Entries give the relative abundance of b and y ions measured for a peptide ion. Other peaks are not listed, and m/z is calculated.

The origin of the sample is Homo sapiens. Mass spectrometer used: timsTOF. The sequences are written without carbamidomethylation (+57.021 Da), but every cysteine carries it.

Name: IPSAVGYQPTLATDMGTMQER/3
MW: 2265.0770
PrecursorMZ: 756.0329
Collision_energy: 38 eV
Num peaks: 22
298.18 125 b3
369.21 162 b4
432.22 212 y3
468.28 123 b5
525.30 752 b6
563.26 354 y4
664.31 107 y5
677.31 51 y12++
688.37 303 b7
721.33 999 y6
725.84 123 y13++
816.43 888 b8
852.37 295 y7
913.48 38 b9
949.44 220 y17++
967.40 164 y8
1014.53 245 b10
1068.44 182 y9
1127.61 182 b11
1139.48 435 y10
1198.65 59 b12
1252.57 42 y11

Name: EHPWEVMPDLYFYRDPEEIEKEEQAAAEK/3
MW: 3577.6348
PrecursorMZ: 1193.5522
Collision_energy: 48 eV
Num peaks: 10
267.11 431 b2
679.28 568 b5
746.37 881 y7
778.35 607 b6
909.39 783 b7
1003.51 245 y9
1121.47 304 b9
1173.05 646 y19++
1335.63 999 y22++
1401.15 685 y23++

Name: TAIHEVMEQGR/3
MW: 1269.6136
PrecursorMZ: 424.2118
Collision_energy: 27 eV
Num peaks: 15
232.14 183 y2
360.20 329 y3
423.24 294 b4
456.22 115 b8++
489.24 718 y4
493.23 368 y8++
549.77 55 y9++
552.28 537 b5
585.29 88 y10++
620.28 999 y5
651.35 95 b6
719.35 177 y6
782.39 19 b7
848.39 703 y7
985.45 41 y8

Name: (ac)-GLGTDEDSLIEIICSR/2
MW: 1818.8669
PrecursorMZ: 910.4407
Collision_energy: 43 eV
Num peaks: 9
371.19 180 b4
615.26 177 b6
730.29 161 b7
777.39 999 y6
817.32 24 b8
890.48 679 y7
930.41 97 b9
1003.56 210 y8
1043.49 212 b10

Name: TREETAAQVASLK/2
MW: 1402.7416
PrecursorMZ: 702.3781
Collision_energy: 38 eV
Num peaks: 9
418.27 999 y4
759.36 623 b7
887.42 726 b8
888.51 882 y9
986.49 337 b9
1057.53 441 b10
1144.56 376 b11
1146.60 908 y11
1257.64 350 b12

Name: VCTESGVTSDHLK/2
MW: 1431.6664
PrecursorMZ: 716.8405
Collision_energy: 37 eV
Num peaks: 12
260.11 746 b2
512.28 586 y4
577.23 999 b5
599.31 379 y5
700.36 861 y6
733.32 620 b7
799.43 769 y7
856.45 930 y8
943.48 792 y9
1072.53 689 y10
1173.48 735 b11
1173.57 678 y11

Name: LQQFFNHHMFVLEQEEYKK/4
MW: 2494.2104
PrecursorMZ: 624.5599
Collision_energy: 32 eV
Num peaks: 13
370.21 528 b3
438.27 362 y3
567.31 290 y4
592.28 999 b9++
665.81 680 b10++
696.36 376 y5
715.35 434 b11++
778.39 478 b6
824.41 72 y6
859.42 586 y13++
964.96 470 b15++
1063.51 572 y16++
1066.54 232 y8

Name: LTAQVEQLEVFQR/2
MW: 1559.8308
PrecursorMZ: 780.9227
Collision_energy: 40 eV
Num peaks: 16
303.18 999 y2
414.23 489 b4
450.25 579 y3
513.30 351 b5
549.31 531 y4
642.35 517 b6
678.36 593 y5
770.40 344 b7
791.44 992 y6
919.50 482 y7
1012.53 475 b9
1048.54 586 y8
1111.60 462 b10
1147.61 586 y9
1275.67 296 y10
1346.71 744 y11

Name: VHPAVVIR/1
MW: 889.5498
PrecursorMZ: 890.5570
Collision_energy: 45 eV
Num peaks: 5
387.27 605 y3
504.29 999 b5
603.36 907 b6
654.43 762 y6
716.45 841 b7

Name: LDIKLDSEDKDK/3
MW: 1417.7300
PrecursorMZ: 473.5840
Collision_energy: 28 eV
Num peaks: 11
470.30 251 b4
539.27 737 y9++
595.82 502 y10++
634.30 166 y5
653.33 582 y11++
698.41 454 b6
721.34 315 y6
785.44 347 b7
836.36 999 y7
949.45 705 y8
1077.54 320 y9

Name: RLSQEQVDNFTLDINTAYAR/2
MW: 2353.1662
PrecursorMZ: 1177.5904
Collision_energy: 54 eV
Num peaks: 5
581.30 999 y5
614.33 645 b5
808.43 303 y7
956.48 316 b8
1398.70 114 y12

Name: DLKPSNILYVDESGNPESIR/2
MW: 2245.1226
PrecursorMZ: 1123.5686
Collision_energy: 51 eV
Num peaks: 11
541.30 253 b5
601.33 247 y5
655.34 999 b6
768.43 658 b7
859.43 322 y8
881.51 538 b8
988.47 259 y9
1044.57 158 b9
1103.50 240 y10
1143.64 152 b10
1202.56 360 y11

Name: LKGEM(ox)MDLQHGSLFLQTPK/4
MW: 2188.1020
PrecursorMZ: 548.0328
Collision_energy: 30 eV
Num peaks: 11
244.17 999 y2
345.21 436 y3
428.25 512 b4
473.27 449 y4
575.29 360 b5
586.36 322 y5
600.28 152 b10++
672.31 506 b12++
733.42 449 y6
802.38 303 b14++
1127.62 443 y10